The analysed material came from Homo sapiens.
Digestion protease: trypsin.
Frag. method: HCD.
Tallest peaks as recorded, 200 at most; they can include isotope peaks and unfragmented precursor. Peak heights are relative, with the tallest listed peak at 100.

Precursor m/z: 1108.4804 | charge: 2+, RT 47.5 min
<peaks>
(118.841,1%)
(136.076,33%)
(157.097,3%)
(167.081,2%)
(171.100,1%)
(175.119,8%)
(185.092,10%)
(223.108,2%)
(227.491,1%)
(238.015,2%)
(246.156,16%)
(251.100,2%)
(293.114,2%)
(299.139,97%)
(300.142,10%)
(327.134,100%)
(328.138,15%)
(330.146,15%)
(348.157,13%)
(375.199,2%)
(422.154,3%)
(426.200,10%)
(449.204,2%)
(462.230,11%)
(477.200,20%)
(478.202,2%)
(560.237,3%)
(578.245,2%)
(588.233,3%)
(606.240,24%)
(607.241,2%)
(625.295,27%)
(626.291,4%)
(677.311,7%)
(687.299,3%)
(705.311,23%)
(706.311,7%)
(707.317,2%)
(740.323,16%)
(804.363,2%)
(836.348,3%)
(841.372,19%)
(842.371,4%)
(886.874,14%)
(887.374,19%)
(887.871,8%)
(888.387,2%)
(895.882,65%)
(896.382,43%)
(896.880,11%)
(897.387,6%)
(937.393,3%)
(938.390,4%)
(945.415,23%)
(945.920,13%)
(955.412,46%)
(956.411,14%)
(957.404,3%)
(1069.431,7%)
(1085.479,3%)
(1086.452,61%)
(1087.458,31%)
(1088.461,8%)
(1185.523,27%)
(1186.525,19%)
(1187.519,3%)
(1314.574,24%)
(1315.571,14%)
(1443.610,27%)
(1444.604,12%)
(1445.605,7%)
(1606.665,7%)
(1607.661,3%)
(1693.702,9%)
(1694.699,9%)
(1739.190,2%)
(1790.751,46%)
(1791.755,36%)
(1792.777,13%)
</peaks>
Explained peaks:
* 175.119 = y1 +R
* 246.156 = y2 +A
* 375.199 = y3 +E
* 462.230 = y4 +S
* 625.295 = y5 +Y
* 740.323 = y6 +N[Deamidated]
* 841.372 = y7 +T
* 955.412 = y8 +N
* 1086.452 = y9 +M
* 1185.523 = y10 +V
* 1314.574 = y11 +E
* 1443.610 = y12 +E
* 1606.665 = y13 +Y
* 1693.702 = y14 +S
* 1790.751 = y15 +P
* 895.882 = y15^2
* 945.415 = y16^2 +V
* 327.134 = b2 +YY
* 426.200 = b3 +V
* 938.390 = y8-NH3
* 1069.431 = y9-NH3
* 886.874 = y15-H2O^2
* 887.374 = y15-NH3^2
* 299.139 = a2
* 157.097 = int(PS-CO)
* 167.081 = int(PS-H2O)
* 185.092 = int(PS)
* 293.114 = int(YE)
* 330.146 = int(PSY-H2O)
* 348.157 = int(PSY)
* 422.154 = int(YEE)
* 477.200 = int(PSYE)
* 606.240 = int(PSYEE)
* 705.311 = int(PSYEEV)
* 136.076 = immonium Y
* 300.142 = a2 13C
* 328.138 = b2 13C
* 478.202 = int(PSYE) 13C
* 607.241 = int(PSYEE) 13C
* 706.311 = int(PSYEEV) 13C
* 707.317 = int(PSYEEV) 13C2
* 842.371 = y7 13C
* 887.871 = y15-NH3^2 13C
* 896.382 = y15^2 13C
* 896.880 = y15^2 13C2
* 897.387 = y15^2 13C3
* 945.920 = y16^2 13C
* 956.411 = y8 13C
* 1087.458 = y9 13C
* 1088.461 = y9 13C2
* 1186.525 = y10 13C
* 1187.519 = y10 13C2
* 1315.571 = y11 13C
* 1444.604 = y12 13C
* 1445.605 = y12 13C2
* 1607.661 = y13 13C
* 1694.699 = y14 13C
* 1791.755 = y15 13C
Putative IDs:
#1 YYVPSYEEVMNTN[Deamidated]YSEAR [very high, 99%]
Modifications: deamidation on N13 | Formula: C98H138N22O35S | Source protein: Transmembrane protein 51 (TMEM51, Q9NW97) | Location: 129-146 | Organism: Homo sapiens | Neutral mass: 2214.946 Da | Order taken from the database: none